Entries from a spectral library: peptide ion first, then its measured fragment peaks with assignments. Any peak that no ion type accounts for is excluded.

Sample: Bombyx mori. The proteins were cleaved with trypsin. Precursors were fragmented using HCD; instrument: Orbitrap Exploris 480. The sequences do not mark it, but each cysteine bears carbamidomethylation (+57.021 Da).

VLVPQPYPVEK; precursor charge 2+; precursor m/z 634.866
Mz=136.0760, I=110, assignment=immonium Y
Mz=147.1131, I=174, assignment=y1
Mz=185.1653, I=666, assignment=a2
Mz=213.1603, I=977, assignment=b2
Mz=276.1552, I=65, assignment=y2
Mz=472.2776, I=558, assignment=y4
Mz=479.2564, I=131, assignment=y8^2
Mz=732.3943, I=999, assignment=y6
Mz=843.4279, I=98, assignment=y7-NH3
Mz=957.5069, I=456, assignment=y8
Mz=1056.5768, I=62, assignment=y9
Match probability: 99%